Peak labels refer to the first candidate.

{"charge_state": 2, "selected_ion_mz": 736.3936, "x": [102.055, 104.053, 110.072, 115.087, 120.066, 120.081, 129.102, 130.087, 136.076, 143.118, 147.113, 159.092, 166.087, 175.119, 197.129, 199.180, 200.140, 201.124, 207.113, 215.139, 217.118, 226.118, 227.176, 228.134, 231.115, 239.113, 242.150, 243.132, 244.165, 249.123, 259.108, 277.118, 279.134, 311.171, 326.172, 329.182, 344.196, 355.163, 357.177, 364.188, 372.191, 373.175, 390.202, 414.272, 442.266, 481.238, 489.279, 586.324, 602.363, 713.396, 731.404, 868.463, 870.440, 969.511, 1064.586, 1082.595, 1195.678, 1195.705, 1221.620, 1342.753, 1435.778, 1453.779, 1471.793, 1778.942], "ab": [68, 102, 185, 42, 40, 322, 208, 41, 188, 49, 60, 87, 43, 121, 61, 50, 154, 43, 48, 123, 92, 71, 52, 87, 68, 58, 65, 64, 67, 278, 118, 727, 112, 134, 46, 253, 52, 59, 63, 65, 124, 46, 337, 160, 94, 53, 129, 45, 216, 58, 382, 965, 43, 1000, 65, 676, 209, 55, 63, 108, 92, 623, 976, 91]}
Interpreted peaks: 175.119 = y1 +R, 489.279 = y4 +SNL, 602.363 = y5 +L, 731.404 = y6 +E, 868.463 = y7 +H, 969.511 = y8 +T, 1082.595 = y9 +L, 1195.678 = y10 +I, 1342.753 = y11 +F, 277.118 = b2 +EF, 390.202 = b3 +I, 870.440 = b7, 713.396 = y6-H2O, 1064.586 = y9-H2O, 259.108 = b2-H2O, 372.191 = b3-H2O, 586.324 = b5-H2O, 102.055 = a1, 249.123 = a2, 1471.793 = parent, 197.129 = int(LT-H2O), 199.180 = int(IL-CO), 200.140 = int(NL-CO), 201.124 = int(LS), 215.139 = int(LT), 227.176 = int(IL), 228.134 = int(NL), 239.113 = int(TH), 243.132 = int(EL), 481.238 = int(LTHE), 110.072 = Imm-H, 120.081 = Imm-F
Top candidate: EFILTHELSNLR
Match confidence: 90%
Modifications: none | Monoisotopic mass: 1470.7831 Da | Share of listed intensity explained: 71% | Bond coverage: 9 of 11 | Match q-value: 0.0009 | Stretches of unproven order: S9-L11

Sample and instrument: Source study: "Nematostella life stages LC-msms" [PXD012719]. The material is from Nematostella vectensis. The proteins had been digested by trypsin. Mass spectrometer: Q Exactive. These are deconvoluted peaks, so an ion of higher charge, the precursor included, can appear at its 1+ m/z.